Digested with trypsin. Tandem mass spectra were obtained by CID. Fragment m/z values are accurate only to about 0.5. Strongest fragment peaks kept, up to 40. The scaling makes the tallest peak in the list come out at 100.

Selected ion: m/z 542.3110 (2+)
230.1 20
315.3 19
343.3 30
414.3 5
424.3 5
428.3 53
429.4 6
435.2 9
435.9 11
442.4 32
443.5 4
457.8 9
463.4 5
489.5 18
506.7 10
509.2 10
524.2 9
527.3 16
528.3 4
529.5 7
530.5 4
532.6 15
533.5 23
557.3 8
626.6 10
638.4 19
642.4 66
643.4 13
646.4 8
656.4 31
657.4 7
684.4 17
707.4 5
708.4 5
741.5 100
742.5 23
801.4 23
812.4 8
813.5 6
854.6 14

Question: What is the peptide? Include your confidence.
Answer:
1. TGAIVDVPVGR 99%

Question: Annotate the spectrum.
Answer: [(230.1, "b3"), (315.3, "a4"), (343.3, "b4"), (414.3, "a5"), (424.3, "b5-H2O"), (428.3, "y4"), (429.4, "y4 iso1"), (442.4, "b5"), (443.5, "b5 iso1"), (463.4, "y9++"), (527.3, "y5"), (528.3, "y5 iso1"), (533.5, "precursor-H2O++"), (557.3, "b6"), (638.4, "b7-H2O"), (642.4, "y6"), (643.4, "y6 iso1"), (656.4, "b7"), (657.4, "b7 iso1"), (741.5, "y7"), (742.5, "y7 iso1"), (854.6, "y8")]